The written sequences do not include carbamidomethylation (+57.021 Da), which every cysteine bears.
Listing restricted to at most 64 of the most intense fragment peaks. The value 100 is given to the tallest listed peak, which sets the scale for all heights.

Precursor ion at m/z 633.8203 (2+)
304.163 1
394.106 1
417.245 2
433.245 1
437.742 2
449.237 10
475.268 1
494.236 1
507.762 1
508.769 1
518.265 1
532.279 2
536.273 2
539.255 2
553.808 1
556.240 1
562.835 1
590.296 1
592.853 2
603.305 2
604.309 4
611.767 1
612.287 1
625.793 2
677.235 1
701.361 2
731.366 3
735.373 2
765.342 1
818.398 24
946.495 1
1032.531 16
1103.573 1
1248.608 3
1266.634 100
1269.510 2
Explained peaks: y2 +ER = 304.16, y3 +I = 417.25, y4 +D = 532.28, y5 +A = 603.31, y6 +Q = 731.37, y7 +S = 818.40, y8 +K[+86.0368] = 1032.53, y9 +A = 1103.57, b3 +YAK[+86.0368] = 449.24, b4 +S = 536.27, b6 +QA = 735.37, y8-H2O++ = 507.76, b4-H2O = 518.27, precursor = 1266.63
Sequences that fit: {"YAK[+86.0368]SQADIER": "90%"}
Modifications: hydroxyisobutyrylation on K3 | Monoisotopic mass: 1265.6252 Da | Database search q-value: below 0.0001 | Observed mass: 1265.626 Da | Stretches of unproven order: E9-R10

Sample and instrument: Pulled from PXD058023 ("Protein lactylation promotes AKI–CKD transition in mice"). The sample was prepared from Mus musculus. Experimental condition: material: kidney. Proteins were cut into peptides with trypsin. Instrument of acquisition: timsTOF Pro. The peak lists were processed by MaxQuant, which moves fragments of known charge to their 1+ m/z.